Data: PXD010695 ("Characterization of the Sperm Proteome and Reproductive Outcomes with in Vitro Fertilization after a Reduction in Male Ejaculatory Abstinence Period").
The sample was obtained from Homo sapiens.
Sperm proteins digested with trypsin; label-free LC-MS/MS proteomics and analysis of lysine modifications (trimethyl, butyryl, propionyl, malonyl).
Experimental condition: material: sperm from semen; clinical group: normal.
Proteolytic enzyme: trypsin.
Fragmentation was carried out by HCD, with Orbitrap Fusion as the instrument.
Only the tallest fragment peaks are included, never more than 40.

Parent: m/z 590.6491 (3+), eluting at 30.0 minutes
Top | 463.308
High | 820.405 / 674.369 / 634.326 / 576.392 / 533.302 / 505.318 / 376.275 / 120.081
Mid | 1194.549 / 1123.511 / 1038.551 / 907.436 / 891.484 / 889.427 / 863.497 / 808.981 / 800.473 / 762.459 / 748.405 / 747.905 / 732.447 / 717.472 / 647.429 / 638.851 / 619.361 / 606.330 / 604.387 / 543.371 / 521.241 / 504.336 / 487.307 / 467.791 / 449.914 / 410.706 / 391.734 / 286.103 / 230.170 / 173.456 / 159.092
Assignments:
y1+: 376.275
y2+: 463.308
y3+: 576.392
y4+: 647.429
y5+: 762.459
y6+: 863.497
b2+: 521.241
b3+: 634.326
b4+: 820.405
b5+: 907.436
b7+: 1123.511
b8+: 1194.549
b5-H2O+: 889.427
a3+: 606.330
imm. W: 159.092
tag ion: 230.170
Putative IDs: {"[+229.1629]-MC[+57.0215]LWSTDAISK[+229.1629]": 0.99}
Chemical formula: C72[13C]8H130N16[15N]2O22S2; Calculated monoisotopic mass: 1768.9258 Da; Share of listed intensity explained: 53%; Bond coverage: 9 of 10; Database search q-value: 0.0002; Protein: Hsp90 co-chaperone Cdc37-like 1 (CDC37L1, Q7L3B6); Species: Homo sapiens; Precursor neutral mass: 1768.925 Da; Order not shown by the fragments: M1-C2